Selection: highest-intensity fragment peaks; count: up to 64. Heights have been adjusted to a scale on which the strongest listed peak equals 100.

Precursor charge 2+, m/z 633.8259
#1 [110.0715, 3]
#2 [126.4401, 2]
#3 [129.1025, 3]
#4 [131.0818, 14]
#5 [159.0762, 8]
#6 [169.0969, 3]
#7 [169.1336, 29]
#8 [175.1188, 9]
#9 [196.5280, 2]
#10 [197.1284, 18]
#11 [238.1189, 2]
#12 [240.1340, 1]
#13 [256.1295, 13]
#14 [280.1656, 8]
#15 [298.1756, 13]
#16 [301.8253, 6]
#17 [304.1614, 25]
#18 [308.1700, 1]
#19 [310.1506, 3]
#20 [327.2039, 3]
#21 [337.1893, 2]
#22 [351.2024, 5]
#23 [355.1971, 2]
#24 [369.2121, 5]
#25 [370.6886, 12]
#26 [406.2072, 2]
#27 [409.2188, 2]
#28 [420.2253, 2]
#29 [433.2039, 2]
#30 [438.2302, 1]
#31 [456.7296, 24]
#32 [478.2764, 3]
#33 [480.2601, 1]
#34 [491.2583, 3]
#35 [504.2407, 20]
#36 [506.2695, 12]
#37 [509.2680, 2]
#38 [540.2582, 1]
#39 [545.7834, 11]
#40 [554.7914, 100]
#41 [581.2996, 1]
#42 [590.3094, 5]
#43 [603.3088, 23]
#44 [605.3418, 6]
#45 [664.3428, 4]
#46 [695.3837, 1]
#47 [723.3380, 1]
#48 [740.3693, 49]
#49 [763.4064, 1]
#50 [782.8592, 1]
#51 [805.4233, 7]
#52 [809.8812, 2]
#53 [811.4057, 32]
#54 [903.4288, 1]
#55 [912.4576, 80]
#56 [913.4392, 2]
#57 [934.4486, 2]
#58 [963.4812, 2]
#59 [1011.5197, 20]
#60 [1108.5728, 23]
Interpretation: SAPVTAHVAEER
Estimated probability: 0.99
Mods: none | Error: +0.7 ppm | Matched intensity: 93% | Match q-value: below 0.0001 | From protein: LsmAD domain-containing protein (SMACR_04147, A0A8S8ZR90) | Residues: 134-145 | Species: Sordaria macrospora | Observed mass: 1265.637 Da | Order not shown by the fragments: none
Fragment assignments: 175.1188 y_1, 304.1614 y_2, 433.2039 y_3, 504.2407 y_4, 603.3088 y_5, 740.3693 y_6, 370.6886 y_6 2+, 811.4057 y_7, 406.2072 y_7 2+, 912.4576 y_8, 456.7296 y_8 2+, 1011.5197 y_9, 506.2695 y_9 2+, 1108.5728 y_10, 554.7914 y_10 2+, 590.3094 y_11 2+, 159.0762 b_2, 256.1295 b_3, 355.1971 b_4, 664.3428 b_7, 763.4064 b_8, 963.4812 b_10, 723.3380 y_6-NH3, 545.7834 y_10-H2O 2+, 581.2996 y_11-H2O 2+, 238.1189 b_3-H2O, 337.1893 b_4-H2O, 438.2302 b_5-H2O, 509.2680 b_6-H2O, 131.0818 a_2, 327.2039 a_4, 169.0969 internal AP, 169.1336 internal PV-CO, 197.1284 internal PV, 280.1656 internal PVT-H2O, 298.1756 internal PVT, 308.1700 internal AHV, 310.1506 internal TAH, 369.2121 internal APVT, 409.2188 internal VTAH, 605.3418 internal PVTAHV, 110.0715 imm H

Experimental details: Taxon: Sordaria macrospora. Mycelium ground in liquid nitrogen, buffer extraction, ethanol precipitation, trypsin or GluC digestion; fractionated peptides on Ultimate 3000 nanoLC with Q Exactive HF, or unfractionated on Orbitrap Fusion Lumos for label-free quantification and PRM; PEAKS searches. Recorded for this sample: strain: R19027 (wild type); genotype: wild type; genome: PRJNA391581; material: mycelium; time: 7 days; medium: BMM liquid medium; method: trypsin digestion, pH 8. Digestion enzyme: trypsin.